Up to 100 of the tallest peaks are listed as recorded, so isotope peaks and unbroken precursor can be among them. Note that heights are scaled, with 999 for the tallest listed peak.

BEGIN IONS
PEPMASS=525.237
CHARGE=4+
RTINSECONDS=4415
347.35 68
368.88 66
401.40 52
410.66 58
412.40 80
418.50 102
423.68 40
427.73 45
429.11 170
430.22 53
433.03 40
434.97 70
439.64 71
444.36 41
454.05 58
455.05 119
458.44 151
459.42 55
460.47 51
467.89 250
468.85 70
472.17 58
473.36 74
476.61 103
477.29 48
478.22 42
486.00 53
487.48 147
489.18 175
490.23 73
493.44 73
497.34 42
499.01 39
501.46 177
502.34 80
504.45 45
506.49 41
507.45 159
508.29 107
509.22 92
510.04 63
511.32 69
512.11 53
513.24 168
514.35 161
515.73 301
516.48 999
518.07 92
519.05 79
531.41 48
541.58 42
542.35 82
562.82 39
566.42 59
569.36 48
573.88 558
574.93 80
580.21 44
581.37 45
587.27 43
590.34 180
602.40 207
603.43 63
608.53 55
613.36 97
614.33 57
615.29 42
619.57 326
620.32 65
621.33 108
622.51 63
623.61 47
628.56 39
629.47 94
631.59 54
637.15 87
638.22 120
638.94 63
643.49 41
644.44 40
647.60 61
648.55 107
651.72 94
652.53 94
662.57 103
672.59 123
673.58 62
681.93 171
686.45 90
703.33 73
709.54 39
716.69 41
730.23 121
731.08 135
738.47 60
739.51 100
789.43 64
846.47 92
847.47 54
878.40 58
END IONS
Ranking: {"RFPGYDSEN(deam)GEFSAEVHR": "favoured, 65%"}
Peak labels: 516.48 = y9^2+, 573.88 = y10^2+, 638.22 = y11^2+, 681.93 = y12^2+, 739.51 = y13^2+, 458.44 = b4, 621.33 = b5, 412.40 = b7^2+, 459.42 = b4 isotope

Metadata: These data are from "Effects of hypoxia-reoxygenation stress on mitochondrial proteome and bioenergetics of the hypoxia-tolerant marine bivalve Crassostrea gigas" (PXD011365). The sample comes from Magallana gigas. The protease used was trypsin. The technique used to fragment the peptides was CID. Expect fragment mass errors of up to 0.5 m/z.